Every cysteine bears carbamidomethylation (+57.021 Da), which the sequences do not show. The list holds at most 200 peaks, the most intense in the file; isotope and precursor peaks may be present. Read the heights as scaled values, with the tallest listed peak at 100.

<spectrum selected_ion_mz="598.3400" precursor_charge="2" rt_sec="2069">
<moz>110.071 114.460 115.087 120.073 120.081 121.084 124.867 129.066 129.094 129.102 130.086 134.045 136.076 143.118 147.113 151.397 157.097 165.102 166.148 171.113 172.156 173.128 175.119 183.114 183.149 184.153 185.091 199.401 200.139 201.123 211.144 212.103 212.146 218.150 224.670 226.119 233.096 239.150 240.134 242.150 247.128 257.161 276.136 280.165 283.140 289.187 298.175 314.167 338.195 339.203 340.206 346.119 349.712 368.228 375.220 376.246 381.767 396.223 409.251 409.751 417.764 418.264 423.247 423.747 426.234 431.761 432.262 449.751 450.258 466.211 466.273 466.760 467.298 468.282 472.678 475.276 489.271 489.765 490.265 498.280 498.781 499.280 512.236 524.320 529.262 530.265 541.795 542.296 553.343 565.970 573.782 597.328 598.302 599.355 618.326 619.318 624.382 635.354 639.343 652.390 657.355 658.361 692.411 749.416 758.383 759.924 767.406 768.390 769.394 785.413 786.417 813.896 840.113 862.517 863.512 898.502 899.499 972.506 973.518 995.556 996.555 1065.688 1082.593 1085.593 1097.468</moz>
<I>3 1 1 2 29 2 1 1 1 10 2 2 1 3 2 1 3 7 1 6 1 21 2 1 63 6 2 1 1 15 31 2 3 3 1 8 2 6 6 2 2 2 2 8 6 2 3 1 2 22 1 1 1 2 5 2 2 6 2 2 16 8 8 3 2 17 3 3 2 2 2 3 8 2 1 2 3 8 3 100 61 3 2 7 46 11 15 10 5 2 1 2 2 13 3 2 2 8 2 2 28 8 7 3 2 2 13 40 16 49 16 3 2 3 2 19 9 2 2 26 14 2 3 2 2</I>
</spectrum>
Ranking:
#1 ISPIQKPQGLD	high
Modified residues: none
Molecular formula: C53H90N14O17
Calculated monoisotopic mass: 1194.6608 Da
Precursor mass error: +3.9 ppm
Matched intensity: 75%
Cleavages seen: 8 of 10
Order not fixed by the main ion series: P7-G9
Fragment matches: 134.045 y1 | 143.118 internal GL-CO | 157.097 internal SP-CO | 171.113 internal GL | 173.128 a2 | 183.114 b2-H2O | 183.149 internal PI-CO | 184.153 internal PI-CO iso1 | 185.091 internal SP | 201.123 b2 | 211.144 internal PI | 212.146 internal PI iso1 | 226.119 internal PQ | 242.150 internal IQ | 247.128 y2 | 257.161 internal QK | 280.165 b3-H2O | 283.140 internal PQG | 298.175 b3 | 339.203 internal PIQ | 340.206 internal PIQ iso1 | 396.223 internal PQGL | 426.234 internal SPIQ | 449.751 y8++ | 466.273 b9-H2O++ | 466.760 b9-NH3++ | 467.298 internal PIQK | 475.276 b9++ | 489.271 y9-H2O++ | 489.765 y9-NH3++ | 490.265 y9-NH3++ iso1 | 498.280 y9++ | 498.781 y9++ iso1 | 499.280 y9++ iso2 | 512.236 y5-NH3 | 529.262 y5 | 530.265 y5 iso1 | 541.795 y10++ | 542.296 y10++ iso1 | 639.343 y6-H2O | 657.355 y6 | 658.361 y6 iso1 | 692.411 internal PIQKPQ | 767.406 y7-H2O | 768.390 y7-NH3 | 769.394 y7-NH3 iso1 | 785.413 y7 | 786.417 y7 iso1 | 898.502 y8 | 899.499 y8 iso1 | 995.556 y9 | 996.555 y9 iso1 | 1082.593 y10

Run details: The analysed material came from Homo sapiens. Note that fragmentation was by HCD.